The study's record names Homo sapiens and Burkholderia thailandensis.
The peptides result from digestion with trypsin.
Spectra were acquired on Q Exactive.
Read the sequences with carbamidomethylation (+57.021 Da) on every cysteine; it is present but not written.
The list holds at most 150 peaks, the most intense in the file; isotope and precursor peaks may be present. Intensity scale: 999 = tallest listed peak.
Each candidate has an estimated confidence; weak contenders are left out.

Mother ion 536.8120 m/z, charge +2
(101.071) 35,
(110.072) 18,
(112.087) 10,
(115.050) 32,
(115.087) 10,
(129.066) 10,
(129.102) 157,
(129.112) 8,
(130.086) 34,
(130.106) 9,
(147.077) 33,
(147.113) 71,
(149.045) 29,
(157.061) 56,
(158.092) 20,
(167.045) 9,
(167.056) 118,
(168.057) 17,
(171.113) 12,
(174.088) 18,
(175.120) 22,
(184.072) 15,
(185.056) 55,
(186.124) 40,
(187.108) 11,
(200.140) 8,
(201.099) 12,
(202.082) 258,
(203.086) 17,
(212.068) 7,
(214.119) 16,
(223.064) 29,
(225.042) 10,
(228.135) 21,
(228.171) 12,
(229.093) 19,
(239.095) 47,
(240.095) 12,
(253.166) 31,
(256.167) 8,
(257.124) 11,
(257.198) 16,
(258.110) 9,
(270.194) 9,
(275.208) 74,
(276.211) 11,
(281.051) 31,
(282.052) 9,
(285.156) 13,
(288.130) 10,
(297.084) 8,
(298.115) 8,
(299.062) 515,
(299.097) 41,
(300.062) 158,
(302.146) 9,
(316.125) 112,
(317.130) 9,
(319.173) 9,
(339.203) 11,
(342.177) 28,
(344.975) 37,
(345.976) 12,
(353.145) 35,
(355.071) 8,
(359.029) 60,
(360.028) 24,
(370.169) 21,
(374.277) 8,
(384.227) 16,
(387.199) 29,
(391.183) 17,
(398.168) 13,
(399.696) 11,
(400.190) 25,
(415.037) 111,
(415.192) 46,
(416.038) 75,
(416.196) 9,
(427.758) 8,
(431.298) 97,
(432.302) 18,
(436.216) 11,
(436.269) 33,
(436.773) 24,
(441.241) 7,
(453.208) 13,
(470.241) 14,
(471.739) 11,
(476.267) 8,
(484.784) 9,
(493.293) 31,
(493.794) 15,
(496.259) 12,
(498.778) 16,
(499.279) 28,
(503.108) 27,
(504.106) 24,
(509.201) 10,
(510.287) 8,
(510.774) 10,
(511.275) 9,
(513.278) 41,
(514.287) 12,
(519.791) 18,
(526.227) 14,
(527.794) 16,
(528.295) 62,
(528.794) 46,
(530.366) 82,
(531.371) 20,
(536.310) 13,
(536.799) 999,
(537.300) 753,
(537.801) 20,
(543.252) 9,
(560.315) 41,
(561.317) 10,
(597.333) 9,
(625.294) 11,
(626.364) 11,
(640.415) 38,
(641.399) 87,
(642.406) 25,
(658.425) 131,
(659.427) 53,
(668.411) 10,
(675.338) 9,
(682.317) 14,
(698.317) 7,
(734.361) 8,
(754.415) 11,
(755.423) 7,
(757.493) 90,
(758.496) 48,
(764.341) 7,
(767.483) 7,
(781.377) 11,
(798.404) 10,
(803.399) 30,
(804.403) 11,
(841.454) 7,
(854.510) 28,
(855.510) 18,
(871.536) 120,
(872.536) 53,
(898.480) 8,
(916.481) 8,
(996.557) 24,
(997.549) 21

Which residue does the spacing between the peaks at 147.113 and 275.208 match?
The separation is 128.095, consistent with lysine (K) at residue mass 128.095.

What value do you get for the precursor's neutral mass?
Evaluating 2 × (m/z − 1.00728) gives 1071.609 Da.

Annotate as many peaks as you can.
  101.071 imm Q
  129.102 y1-H2O
  130.086 y1-NH3
  130.106 y1-H2O+i
  147.113 y1
  174.088 a2
  184.072 b2-H2O
  185.056 b2-NH3
  186.124 int(NV-CO)
  200.140 int(VQ-CO)
  201.099 int(NN-CO)
  202.082 b2
  203.086 b2+i
  214.119 int(NV)
  228.135 int(VQ)
  228.171 int(VK)
  229.093 int(NN)
  256.167 int(VGV)
  257.198 y2-H2O
  275.208 y2
  276.211 y2+i
  285.156 int(QVG)
  288.130 a3
  298.115 b3-H2O
  299.097 b3-NH3
  316.125 b3
  317.130 b3+i
  342.177 int(NVQ)
  374.277 y3
  384.227 int(VQVG)
  387.199 a4
  398.168 b4-NH3
  415.192 b4
  416.196 b4+i
  427.758 y8-NH3^2
  431.298 y4
  432.302 y4+i
  436.269 y8^2
  436.773 y8^2+i
  484.784 y9-NH3^2
  493.293 y9^2
  493.794 y9^2+i
  526.227 b5-NH3
  528.295 precursor-NH3^2
  528.794 precursor-NH3^2+i
  530.366 y5
  531.371 y5+i
  543.252 b5
  625.294 b6-NH3
  641.399 y6-NH3
  642.406 y6-NH3+i
  658.425 y6
  659.427 y6+i
  682.317 b7-NH3
  757.493 y7
  758.496 y7+i
  781.377 b8-NH3
  798.404 b8
  854.510 y8-NH3
  855.510 y8-NH3+i
  871.536 y8
  872.536 y8+i

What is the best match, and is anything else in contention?
- SNNVQVGVKK - 99%

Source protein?
serine-type D-Ala-D-Ala carboxypeptidase (C7S16_3117, A0AAW9D3A1, Burkholderia thailandensis), residues 349 to 358.

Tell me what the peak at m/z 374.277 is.
m/z 374.277 represents y3, namely the last 3 residues (VKK), charge 1+.

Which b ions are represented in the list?
b2, b3, b4, b5 and b8.